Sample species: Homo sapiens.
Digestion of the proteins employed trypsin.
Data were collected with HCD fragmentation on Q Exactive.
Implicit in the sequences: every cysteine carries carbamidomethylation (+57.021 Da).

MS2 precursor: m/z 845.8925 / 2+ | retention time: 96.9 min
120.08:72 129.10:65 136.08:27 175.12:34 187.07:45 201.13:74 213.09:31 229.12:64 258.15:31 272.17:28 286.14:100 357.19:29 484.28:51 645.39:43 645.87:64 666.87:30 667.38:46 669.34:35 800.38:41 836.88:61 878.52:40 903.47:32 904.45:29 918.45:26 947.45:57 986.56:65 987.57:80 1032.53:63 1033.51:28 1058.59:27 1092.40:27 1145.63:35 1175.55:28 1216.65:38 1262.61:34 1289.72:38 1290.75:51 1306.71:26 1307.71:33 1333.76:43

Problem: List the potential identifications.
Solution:
- QGNESDLFMSYFPR - 99%

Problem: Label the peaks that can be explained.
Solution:
175.12,y1
272.17,y2
669.34,y5
800.38,y6
947.45,y7
1175.55,y9
1262.61,y10
836.88,prec-H2O 2+
120.08,imm(F)
136.08,imm(Y)

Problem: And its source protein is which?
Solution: Macrophage-capping protein (CAPG, P40121), residues 99 to 112.

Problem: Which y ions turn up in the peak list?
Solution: y1, y2, y5, y6, y7, y9 and y10.

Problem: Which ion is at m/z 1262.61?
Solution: The ion y10 gives the peak at m/z 1262.61; it corresponds to the last 10 residues (SDLFMSYFPR), charge 1+.

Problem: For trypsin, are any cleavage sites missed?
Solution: No.